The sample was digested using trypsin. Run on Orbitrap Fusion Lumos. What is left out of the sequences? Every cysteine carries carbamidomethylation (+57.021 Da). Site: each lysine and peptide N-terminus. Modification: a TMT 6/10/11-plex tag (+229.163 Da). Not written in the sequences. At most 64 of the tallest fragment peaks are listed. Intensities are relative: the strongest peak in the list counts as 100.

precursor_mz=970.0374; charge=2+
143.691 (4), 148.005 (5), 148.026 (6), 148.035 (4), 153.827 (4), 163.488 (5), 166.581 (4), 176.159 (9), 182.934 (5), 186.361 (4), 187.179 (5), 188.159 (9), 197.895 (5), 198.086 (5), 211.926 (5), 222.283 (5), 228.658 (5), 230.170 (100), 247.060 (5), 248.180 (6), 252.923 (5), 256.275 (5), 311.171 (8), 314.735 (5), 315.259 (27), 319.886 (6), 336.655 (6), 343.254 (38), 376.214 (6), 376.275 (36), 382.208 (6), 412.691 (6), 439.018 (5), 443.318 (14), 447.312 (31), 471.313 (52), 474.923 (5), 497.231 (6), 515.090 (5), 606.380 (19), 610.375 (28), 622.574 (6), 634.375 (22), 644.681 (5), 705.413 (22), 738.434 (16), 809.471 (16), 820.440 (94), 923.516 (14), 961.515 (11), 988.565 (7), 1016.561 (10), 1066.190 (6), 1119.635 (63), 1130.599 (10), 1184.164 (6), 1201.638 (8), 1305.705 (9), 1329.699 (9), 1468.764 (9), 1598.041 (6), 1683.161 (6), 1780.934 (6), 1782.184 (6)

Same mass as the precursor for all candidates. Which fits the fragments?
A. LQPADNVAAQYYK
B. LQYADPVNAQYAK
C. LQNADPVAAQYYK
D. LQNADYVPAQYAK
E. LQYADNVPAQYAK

Pick B, LQYADPVNAQYAK. Matched b and y ions stand at 4 for A, 18 for B, 4 for C, 11 for D and 16 for E.

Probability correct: 99%
Matched peaks: 230.170 is cleaved tag, 311.171 is int(PVN), 315.259 is a1, 343.254 is b1, 376.275 is y1, 382.208 is int(PVNA), 443.318 is a2, 447.312 is y2, 471.313 is b2, 606.380 is a3, 610.375 is y3, 634.375 is b3, 705.413 is b4, 738.434 is y4, 809.471 is y5, 820.440 is b5, 923.516 is y6, 961.515 is precursor-NH3++, 988.565 is a7, 1016.561 is b7, 1119.635 is y8, 1130.599 is b8, 1201.638 is b9, 1305.705 is y10, 1329.699 is b10, 1468.764 is y11